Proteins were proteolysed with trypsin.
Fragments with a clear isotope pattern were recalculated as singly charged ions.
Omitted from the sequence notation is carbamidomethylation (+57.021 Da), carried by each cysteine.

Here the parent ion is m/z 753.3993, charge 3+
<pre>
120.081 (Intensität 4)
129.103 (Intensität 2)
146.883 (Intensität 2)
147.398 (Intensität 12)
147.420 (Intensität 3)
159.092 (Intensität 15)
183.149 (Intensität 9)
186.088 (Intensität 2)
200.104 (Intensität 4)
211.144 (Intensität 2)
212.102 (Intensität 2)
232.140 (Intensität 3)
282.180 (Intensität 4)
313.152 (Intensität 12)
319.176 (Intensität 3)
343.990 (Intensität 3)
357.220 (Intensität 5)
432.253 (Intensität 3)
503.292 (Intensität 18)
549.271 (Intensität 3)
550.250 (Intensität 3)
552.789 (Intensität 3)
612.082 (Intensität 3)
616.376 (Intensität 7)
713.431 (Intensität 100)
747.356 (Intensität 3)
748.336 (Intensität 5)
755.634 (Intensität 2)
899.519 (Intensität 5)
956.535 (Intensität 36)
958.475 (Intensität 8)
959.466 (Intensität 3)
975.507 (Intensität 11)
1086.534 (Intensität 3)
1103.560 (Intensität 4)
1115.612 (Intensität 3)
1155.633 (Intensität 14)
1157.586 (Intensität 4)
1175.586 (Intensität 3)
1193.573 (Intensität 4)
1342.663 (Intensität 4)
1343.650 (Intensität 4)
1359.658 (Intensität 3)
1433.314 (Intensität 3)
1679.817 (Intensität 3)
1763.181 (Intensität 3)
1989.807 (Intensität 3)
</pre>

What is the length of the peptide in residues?
The peptide has 21 residues.

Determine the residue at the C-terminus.
Arginine, i.e. R.

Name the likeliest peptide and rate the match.
QGFPHPTPIQAQGWPIALSGR
Posterior probability: 99%

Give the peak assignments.
120.081: imm. F; 159.092: imm. W; 183.149: internal PI-CO; 186.088: b2; 200.104: internal QA; 211.144: internal PI; 232.140: y2; 282.180: internal PIA; 319.176: y3; 357.220: y7(2+); 432.253: y4; 503.292: y5; 550.250: b5-NH3; 616.376: y6; 713.431: y7; 747.356: b7-H2O; 748.336: b7-NH3; 899.519: y8; 956.535: y9; 958.475: b9-NH3; 975.507: b9; 1086.534: b10-NH3; 1103.560: b10; 1155.633: y11; 1157.586: b11-NH3; 1342.663: b13-NH3; 1359.658: b13

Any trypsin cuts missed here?
The peptide contains none.

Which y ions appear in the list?
y2, y3, y4, y5, y6, y7, y8, y9 and y11.

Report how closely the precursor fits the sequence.
The calculated m/z comes out at 753.3991, for an error of +0.2 ppm.

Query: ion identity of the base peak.
The peak at m/z 713.431 belongs to y7, i.e. the last 7 residues (PIALSGR), charge 1+.